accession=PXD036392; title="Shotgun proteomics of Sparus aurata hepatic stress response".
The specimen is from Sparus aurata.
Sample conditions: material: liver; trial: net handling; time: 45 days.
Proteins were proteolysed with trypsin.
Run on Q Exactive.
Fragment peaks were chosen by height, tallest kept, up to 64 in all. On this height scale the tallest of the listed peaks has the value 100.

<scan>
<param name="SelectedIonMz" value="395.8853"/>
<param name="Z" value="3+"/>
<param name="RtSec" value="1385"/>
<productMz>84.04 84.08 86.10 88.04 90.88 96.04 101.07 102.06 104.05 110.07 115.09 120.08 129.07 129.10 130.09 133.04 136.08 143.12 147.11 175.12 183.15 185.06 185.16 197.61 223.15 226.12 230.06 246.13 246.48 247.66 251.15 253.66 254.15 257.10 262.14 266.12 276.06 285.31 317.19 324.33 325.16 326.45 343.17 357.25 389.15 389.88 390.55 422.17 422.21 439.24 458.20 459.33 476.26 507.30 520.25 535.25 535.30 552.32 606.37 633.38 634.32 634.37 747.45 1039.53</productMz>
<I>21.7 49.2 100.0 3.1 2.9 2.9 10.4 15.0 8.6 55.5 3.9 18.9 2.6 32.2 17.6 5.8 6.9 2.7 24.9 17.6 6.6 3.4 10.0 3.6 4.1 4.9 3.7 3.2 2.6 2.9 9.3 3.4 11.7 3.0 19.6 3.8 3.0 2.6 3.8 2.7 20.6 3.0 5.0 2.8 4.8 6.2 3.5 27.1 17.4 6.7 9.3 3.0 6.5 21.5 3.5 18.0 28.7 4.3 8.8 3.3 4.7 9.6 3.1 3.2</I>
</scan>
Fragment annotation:
m/z 147.11: y1
m/z 262.14: y2
m/z 422.17: y3
m/z 535.25: y4
m/z 634.32: y5
m/z 439.24: b4
m/z 552.32: b5
m/z 1039.53: b9
m/z 129.10: y1-H2O
m/z 130.09: y1-NH3
m/z 325.16: b3-NH3
m/z 422.21: b4-NH3
m/z 535.30: b5-NH3
m/z 633.38: b6-H2O
m/z 634.37: b6-NH3
m/z 317.19: b6-H2O++
m/z 747.45: b7-NH3
m/z 101.07: a1
m/z 389.88: parent-H2O+++
m/z 276.06: C(cam)D internal
m/z 389.15: IC(cam)D internal
m/z 84.04: Imm-Q-NH3
m/z 84.08: Imm-K-NH3
m/z 86.10: Imm-L/I
m/z 88.04: Imm-D
m/z 133.04: Imm-C(cam)
Peptide candidates: {"QGRPIVIC(cam)DK": 0.99}
Theoretical neutral mass: 1184.6336 Da; Precursor error: +0.4 ppm; Backbone bonds with an ion: 6 of 9; Protein match: glutamine--fructose-6-phosphate transaminase (isomerizing) (GFPT1, A0A671UHW3); Species: Sparus aurata; Order taken from the database: Q1-P4